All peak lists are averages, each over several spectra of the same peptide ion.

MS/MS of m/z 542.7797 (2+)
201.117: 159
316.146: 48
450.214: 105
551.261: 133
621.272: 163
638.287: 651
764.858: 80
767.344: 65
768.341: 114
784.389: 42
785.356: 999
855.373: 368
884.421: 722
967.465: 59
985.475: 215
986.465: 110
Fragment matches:
450.214 y(4)
551.261 y(5) +T
638.287 y(6) +S
785.356 y(7) +F
884.421 y(8) +V
985.475 y(9) +T
201.117 b(2) +VT
621.272 y(6)-NH3
767.344 y(7)-H2O
768.341 y(7)-NH3
967.465 y(9)-H2O
986.465 y(9) 13C
Peptide candidates:
1) VTVFSTSESK, very high
Theoretical neutral mass: 1083.5448 Da | Cleavages seen: 6 of 9 | Residues whose order the peaks leave open: S7-K10

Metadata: Taxon: Zea mays. MS/MS fragmentation: CID.